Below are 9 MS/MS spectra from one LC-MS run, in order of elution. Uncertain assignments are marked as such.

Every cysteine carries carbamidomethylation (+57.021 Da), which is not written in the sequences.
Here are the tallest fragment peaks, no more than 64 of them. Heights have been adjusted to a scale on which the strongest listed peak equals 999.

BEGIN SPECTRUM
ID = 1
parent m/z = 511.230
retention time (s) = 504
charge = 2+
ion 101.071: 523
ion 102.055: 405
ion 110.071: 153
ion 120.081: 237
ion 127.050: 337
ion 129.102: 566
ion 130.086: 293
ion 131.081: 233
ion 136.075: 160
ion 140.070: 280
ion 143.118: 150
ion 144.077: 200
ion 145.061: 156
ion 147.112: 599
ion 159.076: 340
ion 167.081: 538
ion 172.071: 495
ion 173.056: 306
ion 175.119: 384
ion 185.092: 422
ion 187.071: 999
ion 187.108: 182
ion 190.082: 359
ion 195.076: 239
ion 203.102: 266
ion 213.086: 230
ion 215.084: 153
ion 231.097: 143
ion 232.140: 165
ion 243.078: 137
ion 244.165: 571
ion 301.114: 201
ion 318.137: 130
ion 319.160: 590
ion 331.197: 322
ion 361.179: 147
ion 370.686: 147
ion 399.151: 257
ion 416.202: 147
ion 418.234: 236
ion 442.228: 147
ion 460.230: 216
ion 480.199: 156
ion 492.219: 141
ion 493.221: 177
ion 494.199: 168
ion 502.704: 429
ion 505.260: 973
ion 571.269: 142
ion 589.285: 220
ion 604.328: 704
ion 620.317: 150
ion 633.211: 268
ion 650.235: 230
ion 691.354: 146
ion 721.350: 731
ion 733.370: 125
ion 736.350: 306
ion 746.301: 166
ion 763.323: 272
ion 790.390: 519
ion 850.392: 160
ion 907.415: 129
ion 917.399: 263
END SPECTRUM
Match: NGNFEESPK
Estimated confidence: 90%
Close rivals: none
Chemical formula: C43H64N12O17 | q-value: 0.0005 | Taxon: Arabidopsis thaliana
Marked peaks: 147.112 y1 | 244.165 y2 | 331.197 y3 | 589.285 y5 | 736.350 y6 | 850.392 y7 | 907.415 y8 | 172.071 b2 | 129.102 y1-H2O | 130.086 y1-NH3 | 442.228 y4-H2O | 571.269 y5-H2O | 144.077 a2 | 102.055 Imm-E | 120.081 Imm-F

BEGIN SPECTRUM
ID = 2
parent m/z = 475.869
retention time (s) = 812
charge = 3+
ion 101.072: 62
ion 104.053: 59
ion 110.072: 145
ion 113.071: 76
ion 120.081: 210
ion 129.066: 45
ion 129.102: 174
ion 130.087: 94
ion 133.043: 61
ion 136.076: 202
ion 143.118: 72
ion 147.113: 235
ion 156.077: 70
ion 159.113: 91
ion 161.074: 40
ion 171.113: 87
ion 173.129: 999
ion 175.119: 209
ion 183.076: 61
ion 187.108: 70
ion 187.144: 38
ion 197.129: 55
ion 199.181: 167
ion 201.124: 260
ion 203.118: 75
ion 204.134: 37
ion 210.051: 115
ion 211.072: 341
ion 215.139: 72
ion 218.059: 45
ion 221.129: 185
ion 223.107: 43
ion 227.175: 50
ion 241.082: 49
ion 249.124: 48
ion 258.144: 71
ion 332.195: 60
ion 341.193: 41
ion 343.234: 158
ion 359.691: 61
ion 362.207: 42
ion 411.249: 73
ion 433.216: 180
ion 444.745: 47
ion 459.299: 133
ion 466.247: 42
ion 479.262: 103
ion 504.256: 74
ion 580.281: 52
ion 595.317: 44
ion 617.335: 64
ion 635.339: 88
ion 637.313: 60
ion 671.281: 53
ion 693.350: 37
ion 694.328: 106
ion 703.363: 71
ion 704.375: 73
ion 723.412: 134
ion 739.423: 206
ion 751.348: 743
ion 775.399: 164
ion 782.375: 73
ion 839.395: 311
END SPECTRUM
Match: NDGSGCMSIYGHK
Estimated confidence: 90%
Close rivals: none
Chemical formula: C57H88N18O21S2 | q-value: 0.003
Marked peaks: 147.113 y1 | 341.193 y3 | 504.256 y4 | 617.335 y5 | 704.375 y6 | 129.102 y1-H2O | 130.087 y1-NH3 | 104.053 Imm-M | 110.072 Imm-H | 133.043 Imm-C(cam) | 136.076 Imm-Y

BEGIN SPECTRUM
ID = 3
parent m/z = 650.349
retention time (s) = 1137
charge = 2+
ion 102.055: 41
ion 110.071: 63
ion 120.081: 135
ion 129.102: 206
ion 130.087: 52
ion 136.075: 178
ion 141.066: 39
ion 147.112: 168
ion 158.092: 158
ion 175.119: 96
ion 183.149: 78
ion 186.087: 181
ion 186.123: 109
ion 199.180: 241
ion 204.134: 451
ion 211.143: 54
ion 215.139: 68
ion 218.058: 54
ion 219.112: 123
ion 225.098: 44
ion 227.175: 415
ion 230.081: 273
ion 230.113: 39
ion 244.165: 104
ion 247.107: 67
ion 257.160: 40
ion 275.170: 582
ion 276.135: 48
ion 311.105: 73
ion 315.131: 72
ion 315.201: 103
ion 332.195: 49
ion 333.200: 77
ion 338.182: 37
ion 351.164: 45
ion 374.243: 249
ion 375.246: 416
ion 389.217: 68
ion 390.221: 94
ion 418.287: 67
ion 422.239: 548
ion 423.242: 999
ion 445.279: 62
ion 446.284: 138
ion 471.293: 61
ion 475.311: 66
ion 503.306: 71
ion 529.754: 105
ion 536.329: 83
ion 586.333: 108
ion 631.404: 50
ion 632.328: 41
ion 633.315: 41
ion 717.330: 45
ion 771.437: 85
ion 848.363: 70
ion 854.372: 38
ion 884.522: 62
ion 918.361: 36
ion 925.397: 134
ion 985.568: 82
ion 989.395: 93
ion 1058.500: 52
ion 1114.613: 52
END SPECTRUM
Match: NAETLNSVGVAPK
Estimated confidence: 90%
Close rivals: none
Chemical formula: C55H94N16O20 | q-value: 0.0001
Marked peaks: 147.112 y1 | 244.165 y2 | 315.201 y3 | 471.293 y5 | 771.437 y8 | 884.522 y9 | 985.568 y10 | 1114.613 y11 | 186.087 b2 | 315.131 b3 | 129.102 y1-H2O | 130.087 y1-NH3 | 158.092 a2 | 102.055 Imm-E

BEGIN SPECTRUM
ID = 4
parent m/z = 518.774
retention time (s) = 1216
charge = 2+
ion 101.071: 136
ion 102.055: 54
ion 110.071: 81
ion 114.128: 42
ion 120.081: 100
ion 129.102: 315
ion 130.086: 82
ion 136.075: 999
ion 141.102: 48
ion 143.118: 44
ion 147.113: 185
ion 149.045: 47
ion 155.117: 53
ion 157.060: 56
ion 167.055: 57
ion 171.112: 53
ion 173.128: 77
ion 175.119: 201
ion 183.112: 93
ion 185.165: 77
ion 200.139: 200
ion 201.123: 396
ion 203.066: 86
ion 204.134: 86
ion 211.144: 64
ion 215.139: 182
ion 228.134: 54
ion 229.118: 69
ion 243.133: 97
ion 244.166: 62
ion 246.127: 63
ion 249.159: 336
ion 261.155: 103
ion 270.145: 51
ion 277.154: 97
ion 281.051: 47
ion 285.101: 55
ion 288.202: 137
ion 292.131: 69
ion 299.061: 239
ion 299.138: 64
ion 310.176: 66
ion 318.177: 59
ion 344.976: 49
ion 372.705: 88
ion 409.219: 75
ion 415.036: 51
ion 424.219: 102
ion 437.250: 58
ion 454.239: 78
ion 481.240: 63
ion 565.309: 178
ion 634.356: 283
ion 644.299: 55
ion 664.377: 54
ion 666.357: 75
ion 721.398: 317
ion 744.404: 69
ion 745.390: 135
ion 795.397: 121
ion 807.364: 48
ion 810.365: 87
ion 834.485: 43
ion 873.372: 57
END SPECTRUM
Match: SDIGVQVYR
Estimated confidence: 99%
Close rivals: none
Chemical formula: C45H73N13O15 | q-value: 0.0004
Marked peaks: 175.119 y1 | 437.250 y3 | 565.309 y4 | 664.377 y5 | 721.398 y6 | 834.485 y7 | 203.066 b2 | 101.071 Imm-Q | 136.075 Imm-Y

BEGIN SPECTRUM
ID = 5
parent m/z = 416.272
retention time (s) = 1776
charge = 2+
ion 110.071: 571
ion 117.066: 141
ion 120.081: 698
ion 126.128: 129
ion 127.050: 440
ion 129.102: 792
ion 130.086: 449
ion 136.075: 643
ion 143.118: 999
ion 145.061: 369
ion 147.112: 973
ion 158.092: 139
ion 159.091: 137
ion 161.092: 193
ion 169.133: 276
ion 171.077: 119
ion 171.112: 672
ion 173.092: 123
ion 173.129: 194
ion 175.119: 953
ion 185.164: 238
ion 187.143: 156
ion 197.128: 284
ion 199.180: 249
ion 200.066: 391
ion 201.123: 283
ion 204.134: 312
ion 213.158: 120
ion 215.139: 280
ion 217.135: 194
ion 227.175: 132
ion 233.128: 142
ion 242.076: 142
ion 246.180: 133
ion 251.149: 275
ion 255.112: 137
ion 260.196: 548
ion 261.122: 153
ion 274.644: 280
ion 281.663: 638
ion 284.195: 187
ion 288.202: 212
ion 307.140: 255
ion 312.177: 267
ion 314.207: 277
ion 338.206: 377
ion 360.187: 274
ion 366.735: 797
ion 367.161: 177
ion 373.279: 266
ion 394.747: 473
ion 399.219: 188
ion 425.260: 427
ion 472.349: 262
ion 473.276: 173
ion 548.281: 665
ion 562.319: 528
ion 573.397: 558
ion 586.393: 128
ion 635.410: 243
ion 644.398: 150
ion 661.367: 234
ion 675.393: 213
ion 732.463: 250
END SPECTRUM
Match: VPYVIIK
Estimated confidence: 65%
Close rivals: SGITVILK isolated at M+1 - 35%
Marked peaks, taking the likeliest candidate: 147.112 y1 | 260.196 y2 | 373.279 y3 | 472.349 y4 | 635.410 y5 | 732.463 y6 | 366.735 y6++ | 197.128 b2 | 360.187 b3 | 129.102 y1-H2O | 130.086 y1-NH3 | 169.133 a2 | 473.276 int(PYVI) | 136.075 Imm-Y

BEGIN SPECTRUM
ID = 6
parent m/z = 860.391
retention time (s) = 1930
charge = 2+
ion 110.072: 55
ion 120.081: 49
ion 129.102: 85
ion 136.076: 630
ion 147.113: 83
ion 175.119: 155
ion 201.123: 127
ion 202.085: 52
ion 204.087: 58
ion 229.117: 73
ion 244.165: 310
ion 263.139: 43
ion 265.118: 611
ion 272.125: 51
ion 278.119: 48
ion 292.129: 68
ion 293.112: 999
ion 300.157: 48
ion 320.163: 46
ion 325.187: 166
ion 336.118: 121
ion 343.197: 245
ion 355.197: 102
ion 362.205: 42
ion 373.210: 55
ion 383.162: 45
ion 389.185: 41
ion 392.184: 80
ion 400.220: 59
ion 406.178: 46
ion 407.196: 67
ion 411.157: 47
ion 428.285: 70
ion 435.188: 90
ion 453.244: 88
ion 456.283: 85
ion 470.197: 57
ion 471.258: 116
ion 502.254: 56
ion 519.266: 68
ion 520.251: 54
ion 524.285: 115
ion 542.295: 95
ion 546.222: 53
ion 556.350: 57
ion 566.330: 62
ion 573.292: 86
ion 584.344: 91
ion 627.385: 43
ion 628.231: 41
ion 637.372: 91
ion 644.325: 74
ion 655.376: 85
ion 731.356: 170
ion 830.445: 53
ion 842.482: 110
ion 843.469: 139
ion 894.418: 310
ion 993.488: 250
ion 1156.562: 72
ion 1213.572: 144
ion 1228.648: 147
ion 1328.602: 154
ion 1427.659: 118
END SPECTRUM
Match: YEVDGYVYSAAEEPK
Estimated confidence: 99%
Close rivals: none
Chemical formula: C78H110N16O28 | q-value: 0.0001
Marked peaks: 147.113 y1 | 244.165 y2 | 373.210 y3 | 502.254 y4 | 573.292 y5 | 644.325 y6 | 731.356 y7 | 894.418 y8 | 993.488 y9 | 1156.562 y10 | 1213.572 y11 | 1328.602 y12 | 1427.659 y13 | 293.112 b2 | 392.184 b3 | 129.102 y1-H2O | 355.197 y3-H2O | 546.222 b5-H2O | 265.118 a2 | 201.123 int(EV-CO) | 229.117 int(EV) | 263.139 int(YV) | 272.125 int(VDG) | 320.163 int(GYV) | 336.118 int(DGY) | 435.188 int(VDGY) | 136.076 Imm-Y

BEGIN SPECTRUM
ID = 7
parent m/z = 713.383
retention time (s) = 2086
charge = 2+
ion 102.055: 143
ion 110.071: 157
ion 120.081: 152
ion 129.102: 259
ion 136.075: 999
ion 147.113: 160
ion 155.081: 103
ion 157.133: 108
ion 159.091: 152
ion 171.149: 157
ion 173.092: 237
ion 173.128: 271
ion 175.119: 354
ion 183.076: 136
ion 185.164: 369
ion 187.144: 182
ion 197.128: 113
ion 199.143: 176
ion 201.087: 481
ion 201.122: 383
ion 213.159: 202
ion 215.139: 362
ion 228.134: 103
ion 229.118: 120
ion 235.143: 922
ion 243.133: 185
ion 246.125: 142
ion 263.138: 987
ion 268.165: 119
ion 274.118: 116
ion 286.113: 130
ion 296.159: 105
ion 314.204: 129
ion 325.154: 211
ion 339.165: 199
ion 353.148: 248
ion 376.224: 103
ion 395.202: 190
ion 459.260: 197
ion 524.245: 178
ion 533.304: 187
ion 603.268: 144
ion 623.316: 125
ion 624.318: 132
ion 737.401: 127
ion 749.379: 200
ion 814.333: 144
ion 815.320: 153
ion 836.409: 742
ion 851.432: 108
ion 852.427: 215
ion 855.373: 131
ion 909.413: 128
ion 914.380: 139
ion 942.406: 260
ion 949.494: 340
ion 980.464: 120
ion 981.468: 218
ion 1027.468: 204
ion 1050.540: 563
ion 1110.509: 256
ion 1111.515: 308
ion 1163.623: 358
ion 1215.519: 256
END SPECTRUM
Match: YVITLSSEGSTLR
Estimated confidence: 99%
Close rivals: none
Chemical formula: C62H104N16O22 | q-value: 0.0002
Marked peaks: 175.119 y1 | 533.304 y5 | 749.379 y7 | 836.409 y8 | 949.494 y9 | 1050.540 y10 | 1163.623 y11 | 263.138 b2 | 376.224 b3 | 459.260 b4-H2O | 235.143 a2 | 314.204 int(VIT) | 102.055 Imm-E | 136.075 Imm-Y
Looks chimeric with: EAIEEDLVEGYR (2+), giving 201.087 b2 | 395.202 y3 | 524.245 y4 | 623.316 y5 | 980.464 y8

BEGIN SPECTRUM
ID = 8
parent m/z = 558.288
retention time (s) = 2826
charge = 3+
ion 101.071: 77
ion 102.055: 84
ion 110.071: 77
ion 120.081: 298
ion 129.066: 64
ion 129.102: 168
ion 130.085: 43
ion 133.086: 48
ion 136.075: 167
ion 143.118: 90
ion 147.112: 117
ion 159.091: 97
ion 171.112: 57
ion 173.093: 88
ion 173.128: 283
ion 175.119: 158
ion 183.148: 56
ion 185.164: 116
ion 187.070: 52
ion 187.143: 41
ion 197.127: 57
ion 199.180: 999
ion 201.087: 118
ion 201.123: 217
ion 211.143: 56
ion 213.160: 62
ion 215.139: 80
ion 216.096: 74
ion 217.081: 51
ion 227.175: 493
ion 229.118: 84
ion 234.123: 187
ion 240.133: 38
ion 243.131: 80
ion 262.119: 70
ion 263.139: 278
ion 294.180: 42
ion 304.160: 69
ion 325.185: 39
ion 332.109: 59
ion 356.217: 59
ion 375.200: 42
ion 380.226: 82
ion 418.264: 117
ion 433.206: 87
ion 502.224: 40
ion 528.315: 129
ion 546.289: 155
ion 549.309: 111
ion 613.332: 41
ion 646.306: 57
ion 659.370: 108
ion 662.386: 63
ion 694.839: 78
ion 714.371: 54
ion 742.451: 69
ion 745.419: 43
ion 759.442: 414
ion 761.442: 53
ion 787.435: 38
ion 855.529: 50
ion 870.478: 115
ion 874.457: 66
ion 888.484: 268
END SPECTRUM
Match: AEIGEEGISQLIEER
Estimated confidence: 90%
Close rivals: none
Chemical formula: C70H117N19O28 | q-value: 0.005
Marked peaks: 175.119 y1 | 304.160 y2 | 433.206 y3 | 546.289 y4 | 659.370 y5 | 787.435 y6 | 874.457 y7 | 201.087 b2 | 173.093 a2 | 101.071 Imm-Q | 102.055 Imm-E
Looks chimeric with: LIEPLMSLAK (2+), giving 147.112 y1 | 227.175 b2 | 356.217 b3 | 418.264 y4 | 549.309 y5 | 662.386 y6 | 759.442 y7 | 888.484 y8

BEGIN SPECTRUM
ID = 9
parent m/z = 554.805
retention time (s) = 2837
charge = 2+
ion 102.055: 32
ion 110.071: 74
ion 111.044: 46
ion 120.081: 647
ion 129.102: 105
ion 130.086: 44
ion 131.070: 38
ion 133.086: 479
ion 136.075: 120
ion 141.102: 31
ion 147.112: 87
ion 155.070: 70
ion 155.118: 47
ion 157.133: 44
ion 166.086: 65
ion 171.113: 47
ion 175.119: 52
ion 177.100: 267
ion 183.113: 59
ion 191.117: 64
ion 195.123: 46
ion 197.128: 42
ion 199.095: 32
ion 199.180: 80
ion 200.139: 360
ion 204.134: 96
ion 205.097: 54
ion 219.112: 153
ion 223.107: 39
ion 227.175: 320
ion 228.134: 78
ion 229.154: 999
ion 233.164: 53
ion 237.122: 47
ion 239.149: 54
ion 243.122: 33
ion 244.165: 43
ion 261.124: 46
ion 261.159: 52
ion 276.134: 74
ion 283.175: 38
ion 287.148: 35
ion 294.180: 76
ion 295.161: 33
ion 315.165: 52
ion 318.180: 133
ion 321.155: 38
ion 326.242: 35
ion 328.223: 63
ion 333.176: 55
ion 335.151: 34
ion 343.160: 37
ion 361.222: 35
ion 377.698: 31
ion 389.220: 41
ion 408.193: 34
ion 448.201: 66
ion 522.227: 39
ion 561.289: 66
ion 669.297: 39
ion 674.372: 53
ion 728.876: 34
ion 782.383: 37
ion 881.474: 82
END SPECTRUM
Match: NIDVIPYFK
Estimated confidence: 90%
Close rivals: none
Chemical formula: C54H81N11O14 | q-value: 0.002
Marked peaks: 147.112 y1 | 294.180 y2 | 881.474 y7 | 228.134 b2 | 343.160 b3 | 129.102 y1-H2O | 130.086 y1-NH3 | 200.139 a2 | 315.165 a3 | 408.193 int(PYF) | 120.081 Imm-F | 136.075 Imm-Y
Looks chimeric with: GFPGTHEFLLLDEGK (3+), giving 204.134 y2 | 205.097 b2 | 333.176 y3 | 448.201 y4 | 561.289 y5 | 674.372 y6

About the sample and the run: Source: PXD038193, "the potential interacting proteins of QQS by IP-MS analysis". The sample is from Arabidopsis thaliana. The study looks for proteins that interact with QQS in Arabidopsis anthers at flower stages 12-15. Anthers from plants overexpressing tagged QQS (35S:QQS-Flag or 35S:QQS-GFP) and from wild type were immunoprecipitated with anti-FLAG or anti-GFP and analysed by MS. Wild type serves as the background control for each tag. Recorded for this sample: material: anthers; time: flower stage 12-15; genotype: wild type; extract: anti-FLAG immunoprecipitation. Protein cleavage by trypsin. Acquired on LTQ with HCD.